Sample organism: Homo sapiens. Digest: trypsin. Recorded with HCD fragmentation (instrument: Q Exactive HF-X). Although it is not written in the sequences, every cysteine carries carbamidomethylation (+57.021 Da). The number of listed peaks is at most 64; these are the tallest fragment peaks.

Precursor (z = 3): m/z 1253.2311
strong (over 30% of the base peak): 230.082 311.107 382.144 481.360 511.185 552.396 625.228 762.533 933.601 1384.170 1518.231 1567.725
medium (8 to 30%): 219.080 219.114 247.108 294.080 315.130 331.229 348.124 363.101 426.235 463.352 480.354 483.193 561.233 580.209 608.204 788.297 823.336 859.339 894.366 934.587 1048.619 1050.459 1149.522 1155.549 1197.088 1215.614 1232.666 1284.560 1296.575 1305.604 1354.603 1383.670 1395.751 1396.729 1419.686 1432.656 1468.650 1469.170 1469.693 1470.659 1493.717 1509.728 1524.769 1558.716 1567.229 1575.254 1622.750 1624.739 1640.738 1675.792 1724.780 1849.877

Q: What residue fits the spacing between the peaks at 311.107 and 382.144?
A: Observed difference: 71.037. Matching residue: alanine (A). Residue mass: 71.037.

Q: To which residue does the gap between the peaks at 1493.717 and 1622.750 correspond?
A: The gap comes to 129.033. The residue that fits is glutamate (E), residue mass 129.043.

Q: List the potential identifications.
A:
1. YM(ox)AENPTAGVVQEEEEDNLEYDS(ph)DGNPIAPTK(+4)K(+4) [confident]

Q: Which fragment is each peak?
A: 219.08 M(ox)A internal | 247.11 b2-64 | 311.11 b2 | 315.13 AEN internal | 331.23 PTK(+4) internal | 348.12 M(ox)AE internal | 382.14 b3 | 426.24 PTAGV internal | 463.35 y4-18 | 481.36 y4 | 483.19 a4 | 511.19 b4 | 552.40 y5 | 561.23 b5-64 | 608.20 b5-17 | 625.23 b5 | 762.53 y7 | 823.34 b7 | 894.37 b8 | 933.60 y9 | 1048.62 y10 | 1050.46 b10 | 1149.52 b11 | 1215.61 y11 | 1232.67 y12-98 | 1296.58 y22-17^2+ | 1305.60 y23-98^2+ | 1354.60 y23^2+ | 1383.67 y25-98^2+ | 1384.17 y25-98^2+ M+1 | 1395.75 y13-98 | 1432.66 y25^2+ | 1469.69 y27-98^2+ | 1493.72 y13 | 1518.23 y28-98^2+ | 1524.77 y14-98 | 1558.72 y28-17^2+ | 1567.23 y28^2+ | 1567.73 y28^2+ M+1 | 1575.25 y29-98^2+ | 1622.75 y14 | 1849.88 y16